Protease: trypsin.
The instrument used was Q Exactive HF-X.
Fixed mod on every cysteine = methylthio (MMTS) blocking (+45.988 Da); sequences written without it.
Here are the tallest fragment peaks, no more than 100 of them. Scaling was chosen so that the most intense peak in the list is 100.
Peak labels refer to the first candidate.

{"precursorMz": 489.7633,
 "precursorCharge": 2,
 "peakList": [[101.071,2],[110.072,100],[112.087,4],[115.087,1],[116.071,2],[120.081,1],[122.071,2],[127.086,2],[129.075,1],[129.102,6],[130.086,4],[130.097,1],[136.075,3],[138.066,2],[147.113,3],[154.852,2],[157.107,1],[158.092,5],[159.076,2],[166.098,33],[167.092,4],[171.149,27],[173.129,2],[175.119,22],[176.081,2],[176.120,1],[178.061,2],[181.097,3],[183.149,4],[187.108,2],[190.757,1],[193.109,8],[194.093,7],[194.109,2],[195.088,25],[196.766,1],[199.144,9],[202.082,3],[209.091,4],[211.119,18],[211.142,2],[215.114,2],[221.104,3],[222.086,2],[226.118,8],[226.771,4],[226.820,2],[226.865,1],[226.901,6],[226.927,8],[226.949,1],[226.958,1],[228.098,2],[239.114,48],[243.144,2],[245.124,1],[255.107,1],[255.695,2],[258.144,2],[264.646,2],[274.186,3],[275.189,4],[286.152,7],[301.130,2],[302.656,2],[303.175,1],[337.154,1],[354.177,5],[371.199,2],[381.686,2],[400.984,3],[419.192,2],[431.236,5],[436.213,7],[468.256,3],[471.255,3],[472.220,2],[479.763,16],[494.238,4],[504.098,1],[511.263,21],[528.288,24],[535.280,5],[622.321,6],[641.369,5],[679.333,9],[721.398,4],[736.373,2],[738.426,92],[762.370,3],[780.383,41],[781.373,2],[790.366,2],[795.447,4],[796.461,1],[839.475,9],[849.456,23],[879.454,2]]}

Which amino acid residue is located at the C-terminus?
That is arginine (R).

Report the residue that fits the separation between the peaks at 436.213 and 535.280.
Gap: 99.067 | Match: valine (V) | Residue mass: 99.068

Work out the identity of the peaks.
175.119 -> y1 +R, 436.213 -> y4 +SSS, 535.280 -> y5 +V, 622.321 -> y6 +S, 679.333 -> y7 +G, 780.383 -> y8 +T, 879.454 -> y9 +V, 199.144 -> b2 +VV, 157.107 -> y1-H2O, 158.092 -> y1-NH3, 245.124 -> y2-NH3, 419.192 -> y4-NH3, 302.656 -> y6-H2O 2+, 762.370 -> y8-H2O, 381.686 -> y8-H2O 2+, 171.149 -> a2, 112.087 -> immonium R-NH3, 176.120 -> y1 iso1

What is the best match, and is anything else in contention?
{"VVTGSVSSSR": "firm, 99%"}

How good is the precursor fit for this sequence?
Computed m/z 489.7644, giving -2.2 ppm error.

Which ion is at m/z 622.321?
Assignment for m/z 622.321: y6, i.e. the last 6 residues (SVSSSR), charge 1+.

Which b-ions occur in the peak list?
b2.

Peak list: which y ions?
y1, y4, y5, y6, y7, y8 and y9.